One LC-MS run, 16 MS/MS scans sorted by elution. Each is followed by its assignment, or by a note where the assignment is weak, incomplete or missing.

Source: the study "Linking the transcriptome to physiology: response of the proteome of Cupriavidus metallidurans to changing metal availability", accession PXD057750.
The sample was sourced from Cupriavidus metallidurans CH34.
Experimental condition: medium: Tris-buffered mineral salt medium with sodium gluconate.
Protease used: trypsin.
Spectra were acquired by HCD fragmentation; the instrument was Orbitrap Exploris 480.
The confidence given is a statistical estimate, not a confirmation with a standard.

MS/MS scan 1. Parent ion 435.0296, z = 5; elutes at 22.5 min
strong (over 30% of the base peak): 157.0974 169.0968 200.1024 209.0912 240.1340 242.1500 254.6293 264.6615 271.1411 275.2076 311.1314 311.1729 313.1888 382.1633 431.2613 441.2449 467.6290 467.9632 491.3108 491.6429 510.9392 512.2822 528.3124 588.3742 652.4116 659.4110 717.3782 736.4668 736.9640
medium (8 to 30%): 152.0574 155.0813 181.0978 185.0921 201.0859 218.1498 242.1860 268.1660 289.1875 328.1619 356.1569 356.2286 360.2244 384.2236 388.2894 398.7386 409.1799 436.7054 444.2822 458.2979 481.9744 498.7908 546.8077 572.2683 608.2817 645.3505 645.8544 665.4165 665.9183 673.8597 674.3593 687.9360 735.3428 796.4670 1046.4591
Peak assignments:
275.2076 → y(2)
388.2894 → y(3)
588.3742 → y(5)
659.4110 → y(6)
796.4670 → y(7)
398.7386 → y(7)^2+
546.8077 → y(10)^2+
645.3505 → y(12)^2+
673.8597 → y(13)^2+
717.3782 → y(14)^2+
510.9392 → y(15)^3+
242.1500 → b(2)
313.1888 → b(3)
384.2236 → b(4)
441.2449 → b(5)
512.2822 → b(6)
356.2286 → a(4)
200.1024 → internal AAG
271.1411 → internal QAA
328.1619 → internal QAAG
356.1569 → internal PSGN
409.1799 → internal HAAE
645.8544 → y(12)^2+ isotope
674.3593 → y(13)^2+ isotope
Assignment: LQAAGAEPSGNT(-h2o)PAQHAAEIKK
Conf.: good, 85%
Competing matches: -

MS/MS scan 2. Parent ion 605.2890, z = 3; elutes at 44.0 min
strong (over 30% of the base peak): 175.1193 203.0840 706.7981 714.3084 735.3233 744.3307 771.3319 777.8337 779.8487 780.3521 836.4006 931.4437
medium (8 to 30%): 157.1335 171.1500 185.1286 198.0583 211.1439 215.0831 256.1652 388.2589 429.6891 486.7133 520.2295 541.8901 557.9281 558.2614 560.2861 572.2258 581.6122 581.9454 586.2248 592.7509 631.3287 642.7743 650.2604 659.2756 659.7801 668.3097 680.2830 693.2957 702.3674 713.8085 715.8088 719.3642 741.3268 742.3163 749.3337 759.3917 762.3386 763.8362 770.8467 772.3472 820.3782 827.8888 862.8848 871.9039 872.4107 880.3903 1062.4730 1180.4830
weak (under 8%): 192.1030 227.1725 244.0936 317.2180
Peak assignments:
317.2180 → y(3)
388.2589 → y(4)
1180.4830 → y(11)
659.2756 → y(12)^2+
715.8088 → y(13)^2+
744.3307 → y(14)^2+
779.8487 → y(15)^2+
836.4006 → y(16)^2+
557.9281 → y(16)^3+
871.9039 → y(17)^2+
581.6122 → y(17)^3+
256.1652 → b(3)
429.6891 → b(9)^2+
486.7133 → b(10)^2+
592.7509 → b(12)^2+
713.8085 → b(14)^2+
749.3337 → b(15)^2+
777.8337 → b(16)^2+
650.2604 → y(12)-18^2+
735.3233 → y(14)-18^2+
770.8467 → y(15)-18^2+
771.3319 → y(15)-17^2+
827.8888 → y(16)-17^2+
157.1335 → internal AI-28
185.1286 → internal AI
244.0936 → internal DQ
558.2614 → y(16)^3+ isotope
581.9454 → y(17)^3+ isotope
659.7801 → y(12)^2+ isotope
714.3084 → b(14)^2+ isotope
780.3521 → y(15)^2+ isotope
872.4107 → y(17)^2+ isotope
Assignment: AAIAGLHGENPDQNAGIK and a calcium ion in place of two protons (+37.947 Da), position not fixed by the fragments
Conf.: good, 90%
Competing matches: -

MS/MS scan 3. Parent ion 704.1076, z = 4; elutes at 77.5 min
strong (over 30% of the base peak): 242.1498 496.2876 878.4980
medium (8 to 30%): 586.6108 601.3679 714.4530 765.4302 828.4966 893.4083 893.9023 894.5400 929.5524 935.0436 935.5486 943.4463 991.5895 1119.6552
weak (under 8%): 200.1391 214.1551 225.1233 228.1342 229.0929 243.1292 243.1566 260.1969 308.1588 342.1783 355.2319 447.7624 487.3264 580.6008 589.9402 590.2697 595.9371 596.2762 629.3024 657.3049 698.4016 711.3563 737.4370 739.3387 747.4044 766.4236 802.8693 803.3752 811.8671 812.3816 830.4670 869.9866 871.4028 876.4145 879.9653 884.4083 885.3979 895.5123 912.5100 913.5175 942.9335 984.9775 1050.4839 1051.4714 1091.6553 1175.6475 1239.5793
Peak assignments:
260.1969 → y(2)
487.3264 → y(4)
601.3679 → y(5)
714.4530 → y(6)
828.4966 → y(7)
929.5524 → y(8)
739.3387 → b(6)
876.4145 → b(7)
811.8671 → b(13)^2+
893.4083 → b(14)^2+
595.9371 → b(14)^3+
942.9335 → b(15)^2+
1050.4839 → b(17)^2+
912.5100 → y(8)-17
308.1588 → b(3)-18
802.8693 → b(13)-18^2+
803.3752 → b(13)-17^2+
884.4083 → b(14)-18^2+
596.2762 → b(14)^3+ isotope
893.9023 → b(14)^2+ isotope
913.5175 → y(8)-17 isotope
Assignment: (pyro)-ETLEFHHDKHHQTYVTNLNNLIK
Conf.: speculative, 30%
Competing matches: -

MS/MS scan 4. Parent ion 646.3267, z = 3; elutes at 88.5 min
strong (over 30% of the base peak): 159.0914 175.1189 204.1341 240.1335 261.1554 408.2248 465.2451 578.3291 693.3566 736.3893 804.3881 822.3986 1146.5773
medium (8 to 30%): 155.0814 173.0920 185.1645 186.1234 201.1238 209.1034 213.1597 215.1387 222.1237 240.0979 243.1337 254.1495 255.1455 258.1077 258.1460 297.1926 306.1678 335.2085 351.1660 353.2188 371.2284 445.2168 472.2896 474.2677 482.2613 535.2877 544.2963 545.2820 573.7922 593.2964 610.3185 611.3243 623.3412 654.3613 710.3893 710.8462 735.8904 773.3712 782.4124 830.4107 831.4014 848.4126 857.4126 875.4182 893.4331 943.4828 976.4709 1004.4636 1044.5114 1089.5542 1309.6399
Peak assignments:
204.1341 → y(2)
261.1554 → y(3)
408.2248 → y(4)
465.2451 → y(5)
578.3291 → y(6)
693.3566 → y(7)
822.3986 → y(8)
893.4331 → y(9)
976.4709 → y(10)
1089.5542 → y(11)
545.2820 → y(11)^2+
1146.5773 → y(12)
573.7922 → y(12)^2+
1309.6399 → y(13)
258.1460 → b(2)
371.2284 → b(3)
848.4126 → b(7)
186.1234 → y(2)-18
804.3881 → y(8)-18
875.4182 → y(9)-18
710.8462 → y(14)-17^2+
240.1335 → b(2)-18
353.2188 → b(3)-18
482.2613 → b(4)-18
610.3185 → b(5)-18
830.4107 → b(7)-18
943.4828 → b(8)-18
155.0814 → internal T(-h2o)A
215.1387 → internal IE-28
240.0979 → internal EQ-18
243.1337 → internal IE
254.1495 → internal GLT(-h2o)
258.1077 → internal EQ
Assignment: EKIEQYGLT(-h2o)AEDLGFGGK
Conf.: fair, 80%
Competing matches: EKIEQYGLTAE(-h2o)DLGFGGK (speculative, 5%)
Localization is not certain.

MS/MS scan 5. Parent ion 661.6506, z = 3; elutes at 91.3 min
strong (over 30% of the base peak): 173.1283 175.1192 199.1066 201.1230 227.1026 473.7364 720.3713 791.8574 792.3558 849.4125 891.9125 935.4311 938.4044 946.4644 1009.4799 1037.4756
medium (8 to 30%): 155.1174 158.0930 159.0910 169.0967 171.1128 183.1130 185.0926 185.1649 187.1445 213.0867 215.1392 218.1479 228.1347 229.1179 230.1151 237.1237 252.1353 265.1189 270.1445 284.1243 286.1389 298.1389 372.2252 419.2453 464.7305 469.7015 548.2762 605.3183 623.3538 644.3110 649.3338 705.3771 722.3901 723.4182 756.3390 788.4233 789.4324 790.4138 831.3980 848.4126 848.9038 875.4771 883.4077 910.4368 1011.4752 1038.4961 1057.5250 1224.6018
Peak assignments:
175.1192 → y(1)
419.2453 → y(3)
649.3338 → y(5)
720.3713 → y(6)
849.4125 → y(7)
946.4644 → y(8)
473.7364 → y(8)^2+
756.3390 → y(13)^2+
791.8574 → y(14)^2+
891.9125 → y(16)^2+
935.4311 → y(17)^2+
201.1230 → b(2)
938.4044 → b(9)
1037.4756 → b(10)
158.0930 → y(1)-17
831.3980 → y(7)-18
464.7305 → y(8)-18^2+
883.4077 → y(16)-17^2+
183.1130 → b(2)-18
270.1445 → b(3)-18
173.1283 → a(2)
1009.4799 → a(10)
199.1066 → internal PE-28
227.1026 → internal PE
286.1389 → internal EGV
298.1389 → internal PEA
792.3558 → y(14)^2+ isotope
Assignment: LSSIAEEEGVPEATEMIR, carrying a sodium ion in place of a proton (+21.982 Da) at an undetermined site
Conf.: good, 90%
Competing matches: -

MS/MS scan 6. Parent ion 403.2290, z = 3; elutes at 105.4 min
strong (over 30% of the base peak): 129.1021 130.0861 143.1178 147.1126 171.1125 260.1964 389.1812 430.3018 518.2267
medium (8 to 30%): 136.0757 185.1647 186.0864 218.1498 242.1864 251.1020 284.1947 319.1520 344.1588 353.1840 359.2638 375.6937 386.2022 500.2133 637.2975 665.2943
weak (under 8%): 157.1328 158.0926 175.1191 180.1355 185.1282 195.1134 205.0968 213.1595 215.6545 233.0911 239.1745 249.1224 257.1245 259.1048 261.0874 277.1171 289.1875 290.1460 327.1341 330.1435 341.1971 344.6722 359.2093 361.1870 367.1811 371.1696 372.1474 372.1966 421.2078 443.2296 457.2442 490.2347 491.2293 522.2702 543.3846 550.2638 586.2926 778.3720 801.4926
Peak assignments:
147.1126 → y(1)
260.1964 → y(2)
359.2638 → y(3)
180.1355 → y(3)^2+
430.3018 → y(4)
215.6545 → y(4)^2+
543.3846 → y(5)
261.0874 → b(2)
389.1812 → b(3)
518.2267 → b(4)
665.2943 → b(5)
778.3720 → b(6)
129.1021 → y(1)-18
130.0861 → y(1)-17
242.1864 → y(2)-18
801.4926 → y(7)-18
371.1696 → b(3)-18
186.0864 → b(3)-18^2+
500.2133 → b(4)-18
251.1020 → b(4)-17^2+
233.0911 → a(2)
361.1870 → a(3)
637.2975 → a(5)
143.1178 → internal AV-28
157.1328 → internal LA-28
171.1125 → internal AV
185.1282 → internal LA
185.1647 → internal VL-28
213.1595 → internal VL
249.1224 → internal EF-28
259.1048 → internal EF-18
277.1171 → internal EF
284.1947 → internal LAV
421.2078 → internal YKE
136.0757 → Imm-Y
Assignment: D(-h2o)YKEFLAVLK
Conf.: good, 85%
Competing matches: -

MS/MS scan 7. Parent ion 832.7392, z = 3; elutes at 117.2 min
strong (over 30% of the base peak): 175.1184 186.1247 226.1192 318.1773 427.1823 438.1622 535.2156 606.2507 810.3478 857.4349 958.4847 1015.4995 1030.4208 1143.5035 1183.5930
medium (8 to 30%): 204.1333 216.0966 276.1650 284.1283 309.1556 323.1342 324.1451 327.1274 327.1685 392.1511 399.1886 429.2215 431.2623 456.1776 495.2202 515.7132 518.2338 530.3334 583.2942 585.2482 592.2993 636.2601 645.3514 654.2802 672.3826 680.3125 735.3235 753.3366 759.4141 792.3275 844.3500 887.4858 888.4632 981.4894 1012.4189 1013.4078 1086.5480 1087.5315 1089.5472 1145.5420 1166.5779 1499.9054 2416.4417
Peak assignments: none made
Assignment: not identified

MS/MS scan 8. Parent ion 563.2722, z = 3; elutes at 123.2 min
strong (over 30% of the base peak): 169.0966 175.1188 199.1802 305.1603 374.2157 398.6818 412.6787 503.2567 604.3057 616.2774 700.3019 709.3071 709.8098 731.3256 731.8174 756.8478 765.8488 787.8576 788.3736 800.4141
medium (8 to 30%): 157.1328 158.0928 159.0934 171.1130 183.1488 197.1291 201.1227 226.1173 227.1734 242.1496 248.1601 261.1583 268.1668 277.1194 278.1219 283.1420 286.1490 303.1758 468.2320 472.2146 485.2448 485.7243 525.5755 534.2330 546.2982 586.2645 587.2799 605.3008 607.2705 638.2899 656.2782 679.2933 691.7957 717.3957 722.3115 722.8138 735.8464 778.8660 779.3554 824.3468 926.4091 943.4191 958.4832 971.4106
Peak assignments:
175.1188 → y(1)
303.1758 → y(2)
374.2157 → y(3)
503.2567 → y(4)
604.3057 → y(5)
717.3957 → y(6)
638.2899 → y(10)^2+
731.3256 → y(12)^2+
787.8576 → y(13)^2+
525.5755 → y(13)^3+
227.1734 → b(2)
824.3468 → b(7)
971.4106 → b(8)
158.0928 → y(1)-17
286.1490 → y(2)-17
485.2448 → y(4)-18
587.2799 → y(5)-17
722.3115 → y(12)-18^2+
722.8138 → y(12)-17^2+
778.8660 → y(13)-18^2+
779.3554 → y(13)-17^2+
199.1802 → a(2)
943.4191 → a(8)
Assignment: ILGEFPEFLTEAQR with a calcium ion in place of two protons (+37.947 Da) (unlocalised)
Conf.: good, 90%
Competing matches: -

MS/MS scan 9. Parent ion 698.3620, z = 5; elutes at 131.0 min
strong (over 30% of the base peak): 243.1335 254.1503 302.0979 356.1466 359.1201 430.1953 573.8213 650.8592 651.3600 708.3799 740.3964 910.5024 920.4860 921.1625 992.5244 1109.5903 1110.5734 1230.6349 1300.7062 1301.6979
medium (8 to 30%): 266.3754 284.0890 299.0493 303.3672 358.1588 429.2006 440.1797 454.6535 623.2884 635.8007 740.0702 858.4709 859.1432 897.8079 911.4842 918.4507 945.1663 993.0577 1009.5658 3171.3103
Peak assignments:
910.5024 → y(9)
1009.5658 → y(10)
573.8213 → y(11)^2+
1300.7062 → y(13)
650.8592 → y(13)^2+
992.5244 → y(19)^2+
1109.5903 → y(21)^2+
740.0702 → y(21)^3+
1230.6349 → y(23)^2+
858.4709 → y(24)^3+
920.4860 → y(26)^3+
302.0979 → b(3)
359.1201 → b(4)
897.8079 → b(26)^3+
708.3799 → y(7)-18
284.0890 → b(3)-18
440.1797 → b(5)-18
243.1335 → internal IE
358.1588 → internal DIE
429.2006 → internal ADIE
651.3600 → y(13)^2+ isotope
Assignment: DGEGVVTAADIELPHDVEIINPGHVIAH(cam)LSAGGK
Conf.: speculative, 20%
Competing matches: DGEGVVTAADIELPHDVEIINPGH(cam)VIAHLSAGGK (speculative, 5%); DGEGVVTAADIELPHDVEIINPGHVIAHLSAGGK(cam) (speculative, 5%)
Localization is not certain.

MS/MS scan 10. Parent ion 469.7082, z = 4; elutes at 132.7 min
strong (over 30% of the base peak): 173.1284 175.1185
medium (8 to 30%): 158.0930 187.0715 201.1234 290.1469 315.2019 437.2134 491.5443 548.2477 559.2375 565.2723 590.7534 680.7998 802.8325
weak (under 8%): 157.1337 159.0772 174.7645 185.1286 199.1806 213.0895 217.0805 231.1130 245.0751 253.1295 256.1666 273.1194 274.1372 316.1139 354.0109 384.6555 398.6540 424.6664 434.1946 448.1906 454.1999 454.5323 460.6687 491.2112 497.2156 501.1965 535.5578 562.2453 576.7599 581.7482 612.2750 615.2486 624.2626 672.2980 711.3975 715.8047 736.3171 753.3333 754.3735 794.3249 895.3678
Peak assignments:
175.1185 → y(1)
290.1469 → y(2)
437.2134 → y(3)
565.2723 → y(4)
753.3333 → y(6)
624.2626 → y(10)^2+
680.7998 → y(11)^2+
802.8325 → y(13)^2+
201.1234 → b(2)
895.3678 → b(8)
158.0930 → y(1)-17
273.1194 → y(2)-17
548.2477 → y(4)-17
274.1372 → y(4)-18^2+
736.3171 → y(6)-17
615.2486 → y(10)-18^2+
794.3249 → y(13)-17^2+
173.1284 → a(2)
157.1337 → internal LA-28
159.0772 → internal AD-28
185.1286 → internal LA
187.0715 → internal AD
217.0805 → internal DE-28
245.0751 → internal DE
316.1139 → internal ADE
Assignment: SLADELEVVEGMQFDR with a calcium ion in place of two protons (+37.947 Da); the site is not settled
Conf.: good, 90%
Competing matches: -

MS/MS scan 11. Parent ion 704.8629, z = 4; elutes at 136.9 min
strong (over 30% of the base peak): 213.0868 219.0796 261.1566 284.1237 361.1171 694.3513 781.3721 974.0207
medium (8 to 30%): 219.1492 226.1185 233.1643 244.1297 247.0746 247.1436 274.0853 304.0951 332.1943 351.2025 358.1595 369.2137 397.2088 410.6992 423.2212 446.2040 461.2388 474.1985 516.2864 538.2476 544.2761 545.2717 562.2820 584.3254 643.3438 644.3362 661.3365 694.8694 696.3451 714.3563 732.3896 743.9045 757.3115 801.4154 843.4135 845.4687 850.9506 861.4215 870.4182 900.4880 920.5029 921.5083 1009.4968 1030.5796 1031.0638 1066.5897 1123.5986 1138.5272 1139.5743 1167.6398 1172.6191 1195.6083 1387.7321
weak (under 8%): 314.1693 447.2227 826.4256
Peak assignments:
261.1566 → y(2)
332.1943 → y(3)
461.2388 → y(4)
562.2820 → y(5)
732.3896 → y(7)
845.4687 → y(8)
1030.5796 → y(9)
1167.6398 → y(10)
584.3254 → y(10)^2+
1387.7321 → y(12)
743.9045 → y(13)^2+
801.4154 → y(14)^2+
850.9506 → y(15)^2+
900.4880 → y(16)^2+
974.0207 → y(17)^2+
1123.5986 → y(20)^2+
247.0746 → b(2)
304.0951 → b(3)
361.1171 → b(4)
474.1985 → b(5)
757.3115 → b(8)
870.4182 → b(9)
244.1297 → y(2)-17
544.2761 → y(5)-18
643.3438 → y(6)-18
644.3362 → y(6)-17
219.0796 → a(2)
446.2040 → a(5)
213.0868 → internal PD
219.1492 → internal FV-28
247.1436 → internal FV
284.1237 → internal PDA
314.1693 → internal VVD
397.2088 → internal IPDA
447.2227 → internal DAIF
Assignment: DMGGIPDAIFVVDVGYHK(cam)IAVTEANK
Conf.: fair, 70%
Competing matches: -

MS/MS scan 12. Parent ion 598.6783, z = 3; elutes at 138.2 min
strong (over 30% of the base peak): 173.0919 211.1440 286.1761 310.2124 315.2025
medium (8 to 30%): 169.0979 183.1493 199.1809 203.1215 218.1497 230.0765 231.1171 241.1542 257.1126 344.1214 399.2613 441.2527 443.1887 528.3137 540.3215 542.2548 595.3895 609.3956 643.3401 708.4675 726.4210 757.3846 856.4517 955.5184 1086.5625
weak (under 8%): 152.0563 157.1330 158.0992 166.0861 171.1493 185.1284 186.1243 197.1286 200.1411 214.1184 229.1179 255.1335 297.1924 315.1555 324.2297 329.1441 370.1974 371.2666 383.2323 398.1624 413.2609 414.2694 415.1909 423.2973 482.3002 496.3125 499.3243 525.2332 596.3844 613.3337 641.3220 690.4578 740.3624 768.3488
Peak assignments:
218.1497 → y(2)
315.2025 → y(3)
414.2694 → y(4)
528.3137 → y(5)
643.3401 → y(6)
757.3846 → y(7)
856.4517 → y(8)
955.5184 → y(9)
1086.5625 → y(10)
173.0919 → b(2)
286.1761 → b(3)
399.2613 → b(4)
496.3125 → b(5)
609.3956 → b(6)
708.4675 → b(7)
200.1411 → y(2)-18
297.1924 → y(3)-18
740.3624 → y(7)-17
690.4578 → b(7)-18
371.2666 → a(4)
157.1330 → internal AL-28
169.0979 → internal PA
183.1493 → internal IP-28
185.1284 → internal AL
186.1243 → internal VN-28
197.1286 → internal VP
203.1215 → internal VM-28
211.1440 → internal IP
214.1184 → internal VN
230.0765 → internal NN(deam)
231.1171 → internal VM
310.2124 → internal PLV
324.2297 → internal LIP
329.1441 → internal VNN(deam)
344.1214 → internal NN(deam)N
423.2973 → internal IPLV
441.2527 → internal PLVM
443.1887 → internal VNN(deam)N
540.3215 → internal PLVMV
Assignment: TALIPLVMVVNN(deam)NVPAK
Conf.: good, 90%
Competing matches: -

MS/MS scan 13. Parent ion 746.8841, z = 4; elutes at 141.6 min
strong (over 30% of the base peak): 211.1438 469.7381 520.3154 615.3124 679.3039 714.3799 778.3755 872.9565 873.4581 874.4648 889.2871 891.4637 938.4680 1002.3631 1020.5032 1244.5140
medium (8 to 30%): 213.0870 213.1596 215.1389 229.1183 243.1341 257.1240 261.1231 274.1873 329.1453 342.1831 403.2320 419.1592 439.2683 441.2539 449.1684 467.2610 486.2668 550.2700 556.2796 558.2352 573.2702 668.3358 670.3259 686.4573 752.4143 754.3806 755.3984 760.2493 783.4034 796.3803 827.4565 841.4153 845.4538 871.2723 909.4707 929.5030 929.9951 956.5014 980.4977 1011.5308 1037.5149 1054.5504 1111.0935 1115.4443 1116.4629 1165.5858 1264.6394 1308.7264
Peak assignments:
520.3154 → y(4)
754.3806 → y(6)
841.4153 → y(7)
938.4680 → y(8)
469.7381 → y(8)^2+
467.2610 → b(6)
796.3803 → b(9)
909.4707 → b(10)
980.4977 → b(11)
1037.5149 → b(12)
1165.5858 → b(13)
1264.6394 → b(14)
874.4648 → y(8)-64
679.3039 → b(8)-18
778.3755 → b(9)-18
891.4637 → b(10)-18
1020.5032 → b(12)-17
439.2683 → a(6)
257.1240 → internal AGQ
329.1453 → internal VDN
342.1831 → internal PIM
419.1592 → internal PSSM(ox)
441.2539 → internal VPIM
556.2796 → internal PIMVD
670.3259 → internal PIMVDN
Assignment: GAGPALN(deam)DVLAGQVPIMVDNLPSSM(ox)PYIK
Conf.: good, 85%
Competing matches: -

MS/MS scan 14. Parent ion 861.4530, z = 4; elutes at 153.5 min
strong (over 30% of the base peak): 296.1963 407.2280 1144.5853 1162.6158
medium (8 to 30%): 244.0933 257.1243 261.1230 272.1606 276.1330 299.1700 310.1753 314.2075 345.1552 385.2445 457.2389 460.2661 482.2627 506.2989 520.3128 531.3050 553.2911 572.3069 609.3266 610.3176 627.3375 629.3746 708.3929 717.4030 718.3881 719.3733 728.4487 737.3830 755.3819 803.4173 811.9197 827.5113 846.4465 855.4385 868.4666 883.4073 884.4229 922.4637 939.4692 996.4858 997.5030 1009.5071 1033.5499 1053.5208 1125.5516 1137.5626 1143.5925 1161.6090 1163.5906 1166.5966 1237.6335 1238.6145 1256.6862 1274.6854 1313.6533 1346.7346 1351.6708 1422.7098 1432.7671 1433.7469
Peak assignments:
310.1753 → y(2)
407.2280 → y(3)
506.2989 → y(4)
708.3929 → y(6)
1033.5499 → y(9)
1161.6090 → y(10)
1274.6854 → y(11)
1432.7671 → y(13)
314.2075 → b(3)
385.2445 → b(4)
627.3375 → b(7)
755.3819 → b(16)^2+
811.9197 → b(17)^2+
868.4666 → b(18)^2+
1143.5925 → y(10)-18
1144.5853 → y(10)-17
572.3069 → y(10)-18^2+
1256.6862 → y(11)-18
296.1963 → b(3)-18
482.2627 → b(5)-17
553.2911 → b(6)-17
609.3266 → b(7)-18
610.3176 → b(7)-17
803.4173 → b(17)-17^2+
997.5030 → b(20)-17^2+
1238.6145 → b(25)-17^2+
257.1243 → internal ANA
261.1230 → internal PY
272.1606 → internal SLA
276.1330 → internal FQ
299.1700 → internal LAN
1162.6158 → y(10) isotope
Assignment: LSLANAGIGSASHLC(cam)GLLFQSAIQT(-h2o)ELTTVPYK
Conf.: speculative, 25%
Competing matches: LSLANAGIGSASHLC(cam)GLLFQSAIQTE(-h2o)LTTVPYK (speculative, 10%)
Localization is not certain.

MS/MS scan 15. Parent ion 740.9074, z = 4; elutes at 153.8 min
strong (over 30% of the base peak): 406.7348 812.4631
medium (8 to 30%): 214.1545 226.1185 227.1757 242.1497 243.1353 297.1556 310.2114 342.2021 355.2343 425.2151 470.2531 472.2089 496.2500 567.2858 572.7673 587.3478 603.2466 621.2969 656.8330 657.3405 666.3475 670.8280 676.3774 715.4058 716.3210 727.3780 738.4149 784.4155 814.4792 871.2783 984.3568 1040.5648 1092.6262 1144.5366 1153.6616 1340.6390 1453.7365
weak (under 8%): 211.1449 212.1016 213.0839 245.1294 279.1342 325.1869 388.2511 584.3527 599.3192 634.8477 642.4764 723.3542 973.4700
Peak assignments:
388.2511 → y(4)
587.3478 → y(6)
715.4058 → y(7)
812.4631 → y(8)
406.7348 → y(8)^2+
1040.5648 → y(10)
1153.6616 → y(11)
472.2089 → b(5)
603.2466 → b(6)
716.3210 → b(7)
1144.5366 → b(11)
572.7673 → b(11)^2+
621.2969 → b(12)^2+
1340.6390 → b(13)
670.8280 → b(13)^2+
1453.7365 → b(14)
727.3780 → b(14)^2+
211.1449 → internal LP
214.1545 → internal LQ-28
226.1185 → internal QP
227.1757 → internal IL
242.1497 → internal LQ
245.1294 → internal ML
297.1556 → internal PQA
310.2114 → internal PVI
325.1869 → internal QPV
342.2021 → internal LLD
355.2343 → internal ILQ
425.2151 → internal PQAQ
496.2500 → internal PQAQA
567.2858 → internal PQAQAA
Assignment: IAN(deam)GDMLGKDQPVILQLLDLPQAQAAVK
Conf.: fair, 80%
Competing matches: -

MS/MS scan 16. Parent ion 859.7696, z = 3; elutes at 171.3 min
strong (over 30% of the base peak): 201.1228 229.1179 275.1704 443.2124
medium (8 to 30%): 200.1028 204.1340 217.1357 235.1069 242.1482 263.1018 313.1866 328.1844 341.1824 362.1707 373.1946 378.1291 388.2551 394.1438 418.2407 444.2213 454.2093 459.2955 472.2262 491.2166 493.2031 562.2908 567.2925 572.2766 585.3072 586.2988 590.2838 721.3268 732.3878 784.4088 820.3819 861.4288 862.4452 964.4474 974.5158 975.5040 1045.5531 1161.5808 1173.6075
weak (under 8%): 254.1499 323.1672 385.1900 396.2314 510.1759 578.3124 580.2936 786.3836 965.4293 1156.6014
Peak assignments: none made
Assignment: no confident match